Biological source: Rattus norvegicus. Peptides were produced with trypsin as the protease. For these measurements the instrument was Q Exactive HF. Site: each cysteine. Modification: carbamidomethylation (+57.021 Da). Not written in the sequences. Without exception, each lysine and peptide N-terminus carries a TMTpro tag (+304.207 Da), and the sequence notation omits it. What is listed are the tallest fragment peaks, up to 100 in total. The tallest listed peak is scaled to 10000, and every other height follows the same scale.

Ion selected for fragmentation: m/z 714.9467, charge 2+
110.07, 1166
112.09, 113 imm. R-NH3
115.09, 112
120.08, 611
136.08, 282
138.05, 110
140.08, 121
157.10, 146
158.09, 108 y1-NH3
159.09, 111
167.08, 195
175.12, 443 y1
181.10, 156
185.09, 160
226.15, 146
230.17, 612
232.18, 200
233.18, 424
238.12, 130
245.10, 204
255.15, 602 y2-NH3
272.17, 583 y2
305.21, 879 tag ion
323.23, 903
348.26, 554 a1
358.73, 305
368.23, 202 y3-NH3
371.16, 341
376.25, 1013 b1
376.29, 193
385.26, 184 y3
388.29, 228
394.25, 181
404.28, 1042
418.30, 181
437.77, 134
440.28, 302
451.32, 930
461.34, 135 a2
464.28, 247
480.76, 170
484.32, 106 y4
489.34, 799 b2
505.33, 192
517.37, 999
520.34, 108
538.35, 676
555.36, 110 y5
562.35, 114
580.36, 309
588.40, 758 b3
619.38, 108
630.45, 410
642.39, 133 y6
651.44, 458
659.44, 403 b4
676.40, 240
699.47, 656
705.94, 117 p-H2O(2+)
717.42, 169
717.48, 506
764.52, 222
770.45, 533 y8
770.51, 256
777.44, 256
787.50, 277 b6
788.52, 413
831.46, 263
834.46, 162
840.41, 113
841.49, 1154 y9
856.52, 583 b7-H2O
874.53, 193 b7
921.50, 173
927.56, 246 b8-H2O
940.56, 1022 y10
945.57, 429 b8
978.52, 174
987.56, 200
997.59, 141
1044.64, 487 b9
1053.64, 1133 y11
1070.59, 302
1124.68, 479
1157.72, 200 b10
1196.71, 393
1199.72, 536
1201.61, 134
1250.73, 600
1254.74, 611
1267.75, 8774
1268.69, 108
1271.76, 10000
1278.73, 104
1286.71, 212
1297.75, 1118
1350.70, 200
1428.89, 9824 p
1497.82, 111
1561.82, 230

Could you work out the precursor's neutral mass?
The neutral mass is 1427.879 Da, from (m/z − 1.00728) × 2.

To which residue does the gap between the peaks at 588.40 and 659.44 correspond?
Here the gap is 71.04, a match for alanine (A) with its residue mass of 71.04.

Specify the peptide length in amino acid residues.
12 amino acid residues.

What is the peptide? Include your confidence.
ALVAGASAVLPR
Confidence: firm, 99%

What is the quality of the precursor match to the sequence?
The computed m/z is 714.9465; the error is therefore +0.3 ppm.

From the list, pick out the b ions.
b1, b2, b3, b4, b6, b7, b8, b9 and b10.

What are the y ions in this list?
y1, y2, y3, y4, y5, y6, y8, y9, y10 and y11.